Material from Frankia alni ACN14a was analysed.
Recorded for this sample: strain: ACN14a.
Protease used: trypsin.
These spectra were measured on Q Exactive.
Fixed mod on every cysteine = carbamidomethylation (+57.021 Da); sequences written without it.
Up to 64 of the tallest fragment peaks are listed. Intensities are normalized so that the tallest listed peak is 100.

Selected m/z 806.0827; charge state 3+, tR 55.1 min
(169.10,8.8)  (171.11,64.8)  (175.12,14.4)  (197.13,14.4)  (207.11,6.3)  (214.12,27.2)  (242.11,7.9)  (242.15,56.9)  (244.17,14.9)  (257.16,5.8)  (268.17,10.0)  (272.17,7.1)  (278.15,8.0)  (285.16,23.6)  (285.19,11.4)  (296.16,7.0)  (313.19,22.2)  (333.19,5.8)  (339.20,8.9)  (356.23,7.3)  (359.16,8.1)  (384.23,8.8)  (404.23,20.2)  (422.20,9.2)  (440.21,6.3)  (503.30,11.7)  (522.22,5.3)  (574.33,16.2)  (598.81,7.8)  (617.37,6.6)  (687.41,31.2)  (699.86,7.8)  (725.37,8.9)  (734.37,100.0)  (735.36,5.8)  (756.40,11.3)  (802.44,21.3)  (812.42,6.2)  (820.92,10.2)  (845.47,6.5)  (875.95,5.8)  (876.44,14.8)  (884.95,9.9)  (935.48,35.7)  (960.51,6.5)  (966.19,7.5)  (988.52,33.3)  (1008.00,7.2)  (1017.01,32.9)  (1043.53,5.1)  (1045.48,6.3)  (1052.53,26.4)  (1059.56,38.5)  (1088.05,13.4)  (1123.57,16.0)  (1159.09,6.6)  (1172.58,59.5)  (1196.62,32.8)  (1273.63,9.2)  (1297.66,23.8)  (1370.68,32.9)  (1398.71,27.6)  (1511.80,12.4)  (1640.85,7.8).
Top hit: VAAAAYTQELTTHAWDLAVATGR
Probability: 99%
Other candidates: none close
Elemental formula: C107H166N30O34
Monoisotopic mass: 2415.2183 Da
Intensity explained: 67%
Backbone bonds with an ion: 21 of 22
Protein match: Mycothiol-dependent maleylpyruvate isomerase metal-binding domain-containing protein (FRAAL5554, Q0REC3)
Location: 115-137
Protein's organism: Frankia alni
Observed mass: 2415.226 Da
Peak annotations:
(169.10,8.8)[?]  (171.11,64.8)[b2]  (175.12,14.4)[y1]  (197.13,14.4)[?]  (207.11,6.3)[?]  (214.12,27.2)[int AAA]  (242.11,7.9)[?]  (242.15,56.9)[b3]  (244.17,14.9)[?]  (257.16,5.8)[?]  (268.17,10.0)[?]  (272.17,7.1)[?]  (278.15,8.0)[?]  (285.16,23.6)[int AAAA]  (285.19,11.4)[a4]  (296.16,7.0)[?]  (313.19,22.2)[b4]  (333.19,5.8)[y3]  (339.20,8.9)[?]  (356.23,7.3)[a5]  (359.16,8.1)[int TQE]  (384.23,8.8)[b5]  (404.23,20.2)[y4]  (422.20,9.2)[?]  (440.21,6.3)[?]  (503.30,11.7)[y5]  (522.22,5.3)[int YTQE]  (574.33,16.2)[y6]  (598.81,7.8)[y11^2+]  (617.37,6.6)[?]  (687.41,31.2)[y7]  (699.86,7.8)[y13^2+]  (725.37,8.9)[?]  (734.37,100.0)[?]  (735.36,5.8)[?]  (756.40,11.3)[y14^2+]  (802.44,21.3)[y8]  (812.42,6.2)[?]  (820.92,10.2)[y15^2+]  (845.47,6.5)[?]  (875.95,5.8)[y16-H2O^2+]  (876.44,14.8)[y16-NH3^2+]  (884.95,9.9)[y16^2+]  (935.48,35.7)[y17^2+]  (960.51,6.5)[?]  (966.19,7.5)[?]  (988.52,33.3)[y9]  (1008.00,7.2)[y18-H2O^2+]  (1017.01,32.9)[y18^2+]  (1043.53,5.1)[y19-H2O^2+]  (1045.48,6.3)[?]  (1052.53,26.4)[y19^2+]  (1059.56,38.5)[y10]  (1088.05,13.4)[y20^2+]  (1123.57,16.0)[y21^2+]  (1159.09,6.6)[y22^2+]  (1172.58,59.5)[?]  (1196.62,32.8)[y11]  (1273.63,9.2)[?]  (1297.66,23.8)[y12]  (1370.68,32.9)[?]  (1398.71,27.6)[y13]  (1511.80,12.4)[y14]  (1640.85,7.8)[y15].
Further peaks fit a co-eluting peptide: SGPPTPDDLDELLSR/2 at m/z 806.40, with 242.11 b3 | 440.21 b5 | 845.47 y7 | 960.51 y8 | 1172.58 y10 | 1273.63 y11 | 1370.68 y12